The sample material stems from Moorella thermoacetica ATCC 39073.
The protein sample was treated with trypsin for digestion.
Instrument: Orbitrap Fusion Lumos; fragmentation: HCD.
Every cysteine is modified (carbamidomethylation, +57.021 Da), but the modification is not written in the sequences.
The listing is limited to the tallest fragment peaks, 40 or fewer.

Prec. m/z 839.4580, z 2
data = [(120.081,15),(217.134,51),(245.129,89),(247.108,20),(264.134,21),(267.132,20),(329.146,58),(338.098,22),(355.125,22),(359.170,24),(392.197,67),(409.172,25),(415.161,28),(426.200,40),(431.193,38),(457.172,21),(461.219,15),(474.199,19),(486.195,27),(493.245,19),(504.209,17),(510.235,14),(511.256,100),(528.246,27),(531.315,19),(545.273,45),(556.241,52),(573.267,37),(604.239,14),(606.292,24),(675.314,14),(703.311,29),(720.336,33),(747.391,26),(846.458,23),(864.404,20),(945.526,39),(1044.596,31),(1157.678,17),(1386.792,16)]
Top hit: QYGTALVVVSEGLVDK [90%]
PTMs: none | Theoretical neutral mass: 1676.8985 Da | Precursor error: +1.8 ppm | Matched intensity: 17% | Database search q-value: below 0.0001
Interpreted peaks:
y9 945.526
y10 1044.596
y7 747.391
y8 846.458
a2 264.134
y5 531.315
y11 1157.678
b5-NH3 504.209
y14 1386.792